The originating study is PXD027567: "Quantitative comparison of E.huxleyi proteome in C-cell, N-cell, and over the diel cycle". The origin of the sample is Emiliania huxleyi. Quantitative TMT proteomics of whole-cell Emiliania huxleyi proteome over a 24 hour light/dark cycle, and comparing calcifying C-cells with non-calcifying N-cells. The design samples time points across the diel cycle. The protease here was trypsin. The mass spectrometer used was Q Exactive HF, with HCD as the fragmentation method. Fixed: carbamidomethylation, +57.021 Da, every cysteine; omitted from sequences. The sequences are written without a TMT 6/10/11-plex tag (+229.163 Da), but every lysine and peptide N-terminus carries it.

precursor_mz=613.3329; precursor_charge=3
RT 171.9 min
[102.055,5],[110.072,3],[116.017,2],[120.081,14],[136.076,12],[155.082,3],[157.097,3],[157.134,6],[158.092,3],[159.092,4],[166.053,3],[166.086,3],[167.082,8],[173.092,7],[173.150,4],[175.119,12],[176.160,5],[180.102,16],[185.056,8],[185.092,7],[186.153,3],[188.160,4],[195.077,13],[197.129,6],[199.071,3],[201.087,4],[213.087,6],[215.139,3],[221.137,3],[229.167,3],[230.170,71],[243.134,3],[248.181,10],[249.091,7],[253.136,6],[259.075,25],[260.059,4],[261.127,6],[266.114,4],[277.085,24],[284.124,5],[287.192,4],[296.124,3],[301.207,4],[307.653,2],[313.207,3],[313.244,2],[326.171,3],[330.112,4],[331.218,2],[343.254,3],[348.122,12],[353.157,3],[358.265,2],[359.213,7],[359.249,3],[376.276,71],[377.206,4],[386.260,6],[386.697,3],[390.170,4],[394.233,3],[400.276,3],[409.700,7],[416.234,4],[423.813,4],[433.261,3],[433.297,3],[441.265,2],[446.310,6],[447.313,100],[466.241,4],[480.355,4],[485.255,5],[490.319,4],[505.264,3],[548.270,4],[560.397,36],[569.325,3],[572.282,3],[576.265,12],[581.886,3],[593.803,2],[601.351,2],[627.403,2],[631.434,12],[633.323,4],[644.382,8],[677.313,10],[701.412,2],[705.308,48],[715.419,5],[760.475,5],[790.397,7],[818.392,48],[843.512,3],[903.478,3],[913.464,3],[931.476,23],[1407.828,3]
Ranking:
- EGCELIM(+15.99)EAIAK	99%
Modified residues: oxidation on M7
Theoretical neutral mass: 1836.9731 Da
Matched intensity: 65%
Bond coverage: 11 of 11
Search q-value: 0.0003
Taxon: Emiliania huxleyi
Neutral mass: 1836.977 Da
Order not fixed by the main ion series: none
Annotation:
447.31  y2
230.17  whole tag
376.28  y1
705.31  b4
818.39  b5
560.40  y3
259.08  M(+15.99)E-H2O internal
277.09  M(+15.99)E internal
931.48  b6
348.12  M(+15.99)EA internal
576.27  b3
631.43  y4
677.31  a4
249.09  M(+15.99)E-CO internal
173.09  EA-CO internal
359.21  b1
790.40  a5
261.13  IM(+15.99) internal
102.06  imm E
760.48  y5
548.27  a3
416.23  b2
201.09  EA internal
390.17  IM(+15.99)E internal
330.11  M(+15.99)EA-H2O internal
359.25  y1-NH3
913.46  b6-H2O
903.48  a6
215.14  EL-CO internal
843.51  y6-CH4SO
243.13  EL internal
331.22  a1
358.27  y1-H2O